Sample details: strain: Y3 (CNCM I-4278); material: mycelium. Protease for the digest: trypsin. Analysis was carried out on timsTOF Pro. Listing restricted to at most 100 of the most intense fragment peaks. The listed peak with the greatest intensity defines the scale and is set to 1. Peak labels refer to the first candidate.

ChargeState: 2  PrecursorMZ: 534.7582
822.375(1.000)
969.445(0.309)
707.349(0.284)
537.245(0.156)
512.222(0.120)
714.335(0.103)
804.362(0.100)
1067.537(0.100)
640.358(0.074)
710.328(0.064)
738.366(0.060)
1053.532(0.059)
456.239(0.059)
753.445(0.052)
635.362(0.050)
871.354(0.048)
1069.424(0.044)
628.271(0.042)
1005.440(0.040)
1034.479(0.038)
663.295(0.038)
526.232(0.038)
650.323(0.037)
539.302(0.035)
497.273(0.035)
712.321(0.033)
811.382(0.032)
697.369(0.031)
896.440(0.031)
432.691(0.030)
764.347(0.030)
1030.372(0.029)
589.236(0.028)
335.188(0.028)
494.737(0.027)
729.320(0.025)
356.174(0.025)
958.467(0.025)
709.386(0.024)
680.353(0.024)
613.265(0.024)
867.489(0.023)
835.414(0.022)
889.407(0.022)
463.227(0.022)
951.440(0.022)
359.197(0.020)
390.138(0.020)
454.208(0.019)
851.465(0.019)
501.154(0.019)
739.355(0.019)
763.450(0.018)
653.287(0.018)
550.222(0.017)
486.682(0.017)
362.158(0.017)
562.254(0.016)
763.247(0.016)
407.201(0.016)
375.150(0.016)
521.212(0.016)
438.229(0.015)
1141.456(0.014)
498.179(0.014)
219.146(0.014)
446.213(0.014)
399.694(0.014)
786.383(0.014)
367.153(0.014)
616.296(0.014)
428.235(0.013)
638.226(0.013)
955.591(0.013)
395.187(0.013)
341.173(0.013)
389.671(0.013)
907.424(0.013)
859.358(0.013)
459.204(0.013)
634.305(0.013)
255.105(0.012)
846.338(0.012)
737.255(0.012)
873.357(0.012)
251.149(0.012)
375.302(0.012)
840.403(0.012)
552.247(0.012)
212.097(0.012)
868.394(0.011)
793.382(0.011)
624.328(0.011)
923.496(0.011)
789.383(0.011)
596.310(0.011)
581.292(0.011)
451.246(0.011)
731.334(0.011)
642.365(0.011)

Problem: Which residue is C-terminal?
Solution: That is lysine (K).

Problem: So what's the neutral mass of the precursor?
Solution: 1067.502 Da. Working: subtract the proton mass 1.00728 from the m/z, then multiply by 2.

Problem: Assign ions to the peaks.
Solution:
219.146,a2
335.188,y3
537.245,y5
650.323,y6
707.349,y7
804.362,y8-H2O
822.375,y8
969.445,y9

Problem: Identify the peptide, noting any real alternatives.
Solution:
#1 VFDGISDTSK (confidence 99%)
Probable co-eluting peptide: SNNLLAPPDK, 2+, precursor 534.78. Ions: y4 456.239, y6 640.358, y7 753.445, y8 867.489